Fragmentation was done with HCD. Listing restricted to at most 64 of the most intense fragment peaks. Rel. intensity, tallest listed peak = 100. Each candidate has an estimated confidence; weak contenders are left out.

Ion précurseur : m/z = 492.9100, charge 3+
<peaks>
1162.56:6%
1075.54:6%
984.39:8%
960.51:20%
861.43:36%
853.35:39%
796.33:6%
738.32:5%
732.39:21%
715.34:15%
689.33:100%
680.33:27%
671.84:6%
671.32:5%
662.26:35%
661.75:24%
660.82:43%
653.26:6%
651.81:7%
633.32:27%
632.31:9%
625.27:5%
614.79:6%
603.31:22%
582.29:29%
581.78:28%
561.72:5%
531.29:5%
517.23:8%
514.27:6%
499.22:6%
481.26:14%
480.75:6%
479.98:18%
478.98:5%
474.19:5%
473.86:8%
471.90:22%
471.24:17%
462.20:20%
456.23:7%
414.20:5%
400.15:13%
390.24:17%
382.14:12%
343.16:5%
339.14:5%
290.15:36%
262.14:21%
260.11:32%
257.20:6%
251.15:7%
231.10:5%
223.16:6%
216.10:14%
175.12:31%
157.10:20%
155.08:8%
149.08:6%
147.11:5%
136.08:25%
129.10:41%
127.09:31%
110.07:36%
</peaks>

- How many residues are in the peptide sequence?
  14 amino acid residues.

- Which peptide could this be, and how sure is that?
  {"VGGTSDVEVNEKKD": "very likely"}

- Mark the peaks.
  y2 +KD (262.14) | y3 +K (390.24) | y5 +NE (633.32) | y6 +V (732.39) | y7 +E (861.43) | y8 +V (960.51) | y8++ (480.75) | y9 +D (1075.54) | y10 +S (1162.56) | y10++ (581.78) | y11++ +T (632.31) | y12++ +G (660.82) | y13++ +G (689.33) | b2 +VG (157.10) | b6 (517.23) | y12-H2O++ (651.81) | y13-H2O++ (680.33) | b6-H2O (499.22) | a2 (129.10) | GGT internal (216.10) | KK internal (257.20) | EVN internal (343.16) | y10++ M+1 (582.29)

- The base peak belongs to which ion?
  m/z 689.33 is labelled y13++, which refers to the last 13 residues (GGTSDVEVNEKKD), charge 2+.

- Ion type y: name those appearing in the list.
  y2, y3, y5, y6, y7, y8, y9, y10, y11, y12 and y13.

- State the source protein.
  60 kDa heat shock protein, mitochondrial (HSPD1, P10809), residues 406 to 419.